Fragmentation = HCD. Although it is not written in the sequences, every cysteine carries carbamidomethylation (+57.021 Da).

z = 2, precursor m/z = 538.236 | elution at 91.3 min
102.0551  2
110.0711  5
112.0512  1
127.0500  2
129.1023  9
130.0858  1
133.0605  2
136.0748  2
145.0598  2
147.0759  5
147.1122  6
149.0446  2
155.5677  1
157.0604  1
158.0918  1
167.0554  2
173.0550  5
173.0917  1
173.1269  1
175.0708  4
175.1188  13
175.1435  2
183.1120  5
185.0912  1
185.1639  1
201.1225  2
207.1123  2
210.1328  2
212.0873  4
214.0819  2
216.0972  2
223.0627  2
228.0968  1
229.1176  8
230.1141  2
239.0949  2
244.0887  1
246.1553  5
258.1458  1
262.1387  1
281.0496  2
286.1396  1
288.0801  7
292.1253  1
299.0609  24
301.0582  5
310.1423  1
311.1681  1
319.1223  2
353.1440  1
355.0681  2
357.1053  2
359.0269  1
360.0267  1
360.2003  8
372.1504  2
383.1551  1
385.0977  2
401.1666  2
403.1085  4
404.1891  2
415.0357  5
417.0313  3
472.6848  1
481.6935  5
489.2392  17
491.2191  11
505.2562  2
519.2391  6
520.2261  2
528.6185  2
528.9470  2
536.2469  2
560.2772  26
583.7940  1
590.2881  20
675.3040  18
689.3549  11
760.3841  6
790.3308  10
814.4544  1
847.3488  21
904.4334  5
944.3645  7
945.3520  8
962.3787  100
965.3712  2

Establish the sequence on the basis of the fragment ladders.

Taking the precursor at m/z 538.236 with its charge of 2+, we get a neutral mass of 1074.457 Da.

The y-ion series, read from the C-terminus, with a start of 19.018 (water plus a proton):
y1 175.1188: +156.1010 = R
y2 246.1553: +71.0365 = A
y3 360.2003: +114.0450 = N
y4 489.2392: +129.0389 = E
y5 560.2772: +71.0380 = A
y6 675.3040: +115.0268 = D
y7 790.3308: +115.0268 = D
y8 847.3488: +57.0180 = G
y9 962.3787: +115.0299 = a mass that would fit D
Taking the last y ion from MH+ leaves 113.09 = L/I

The b-ion series, read from the N-terminus, with a start of 1.007 (one proton):
b2 229.1176: +228.1103 = a gap consistent with D + L/I, or E + V, or M + P
b3 286.1396: +57.0220 = G
b4 401.1666: +115.0270 = D

So far the sequence reads L{115.0299}GDDAENAR, with masses in place of the unread parts. Read L as L or I.

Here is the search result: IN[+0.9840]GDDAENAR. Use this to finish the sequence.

115.0299 Da is N[+0.9840], whose residues add up to 115.027.
Total: 1074.458 Da calculated, 1074.457 Da from the precursor.

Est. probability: 99%
Interpreted peaks: 102.0551 is imm E; 145.0598 is internal N[+0.9840]G-CO; 158.0918 is y1-NH3; 173.0550 is internal N[+0.9840]G; 175.1188 is y1; 201.1225 is a2; 229.1176 is b2; 246.1553 is y2; 258.1458 is a3; 286.1396 is b3; 288.0801 is internal N[+0.9840]GD; 360.2003 is y3; 383.1551 is b4-H2O; 401.1666 is b4; 403.1085 is internal N[+0.9840]GDD; 472.6848 is y9-H2O++; 481.6935 is y9++; 489.2392 is y4; 560.2772 is y5; 675.3040 is y6; 790.3308 is y7; 847.3488 is y8; 944.3645 is y9-H2O; 945.3520 is y9-NH3; 962.3787 is y9